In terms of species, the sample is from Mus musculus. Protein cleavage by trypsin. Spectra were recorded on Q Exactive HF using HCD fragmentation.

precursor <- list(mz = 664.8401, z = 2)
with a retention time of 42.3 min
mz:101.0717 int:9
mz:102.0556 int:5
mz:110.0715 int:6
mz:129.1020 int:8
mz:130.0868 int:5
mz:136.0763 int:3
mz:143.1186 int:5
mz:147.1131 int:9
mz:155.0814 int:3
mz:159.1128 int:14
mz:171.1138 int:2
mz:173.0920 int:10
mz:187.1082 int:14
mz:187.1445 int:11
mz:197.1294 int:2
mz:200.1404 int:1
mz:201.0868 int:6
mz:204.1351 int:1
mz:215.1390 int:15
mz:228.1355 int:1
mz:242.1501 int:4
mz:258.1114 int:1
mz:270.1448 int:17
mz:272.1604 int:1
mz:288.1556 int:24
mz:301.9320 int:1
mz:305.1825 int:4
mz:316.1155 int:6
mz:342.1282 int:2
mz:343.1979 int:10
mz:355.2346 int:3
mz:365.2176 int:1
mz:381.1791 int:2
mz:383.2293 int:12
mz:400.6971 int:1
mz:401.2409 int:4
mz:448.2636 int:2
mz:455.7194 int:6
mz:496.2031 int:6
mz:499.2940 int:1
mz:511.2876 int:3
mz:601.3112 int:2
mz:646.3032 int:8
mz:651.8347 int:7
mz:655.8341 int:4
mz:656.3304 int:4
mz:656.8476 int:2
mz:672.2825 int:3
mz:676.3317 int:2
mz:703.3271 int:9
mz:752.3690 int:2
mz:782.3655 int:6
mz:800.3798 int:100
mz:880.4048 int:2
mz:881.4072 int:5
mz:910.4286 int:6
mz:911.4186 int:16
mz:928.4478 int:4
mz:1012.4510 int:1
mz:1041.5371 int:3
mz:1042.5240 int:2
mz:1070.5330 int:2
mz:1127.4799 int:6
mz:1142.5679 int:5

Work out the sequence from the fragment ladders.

For the precursor at m/z 664.8401 in charge state 2+, the neutral mass is 1327.666 Da.

For the y series, read from the C-terminus and start from water plus a proton (19.018):
y1 147.1131: +128.0953 = K
y2 204.1351: +57.0220 = G
y3 305.1825: +101.0474 = T
y 646.3032: +341.1207 = residues left unassigned
y 703.3271: +57.0239 = G
y 800.3798: +97.0527 = P
y 928.4478: +128.0680 = Q
y 1142.5679: +214.1201 = possibly L/I + T (order not shown)
Step from the final y ion to the whole peptide (MH+): 186.11 = possibly S + V (order not shown)

b series from the N-terminal end, starting value H+ (1.007):
b2 187.1082: +186.1009 = possibly S + V (order not shown)
b3 288.1556: +101.0474 = T
b4 401.2409: +113.0853 = L/I

Combined: [186.1009 Da]TLQPG[341.1207 Da]TGK. These steps give only the mass of each gap. L = Leu or Ile.

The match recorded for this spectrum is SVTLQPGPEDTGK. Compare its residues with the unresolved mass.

186.1009 Da is SV, whose residues add up to 186.100.
341.1207 Da is PED, whose residues add up to 341.122.
Its calculated mass is 1327.662 Da, and the precursor gives 1327.666.

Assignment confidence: 99%
Peak annotations: 147.1131 (y1) | 204.1351 (y2) | 305.1825 (y3) | 646.3032 (y6) | 703.3271 (y7) | 800.3798 (y8) | 400.6971 (y8++) | 928.4478 (y9) | 1142.5679 (y11) | 187.1082 (b2) | 288.1556 (b3) | 401.2409 (b4) | 129.1020 (y1-H2O) | 130.0868 (y1-NH3) | 782.3655 (y8-H2O) | 910.4286 (y9-H2O) | 911.4186 (y9-NH3) | 455.7194 (y9-H2O++) | 270.1448 (b3-H2O) | 383.2293 (b4-H2O) | 511.2876 (b5-H2O) | 159.1128 (a2) | 655.8341 (precursor-H2O++) | 656.3304 (precursor-NH3++) | 155.0814 (internal PG) | 187.1445 (internal TL-CO) | 197.1294 (internal TL-H2O) | 215.1390 (internal TL) | 242.1501 (internal LQ) | 342.1282 (internal PED) | 343.1979 (internal TLQ) | 381.1791 (internal PGPE) | 496.2031 (internal PGPED) | 101.0717 (Q immonium) | 102.0556 (E immonium)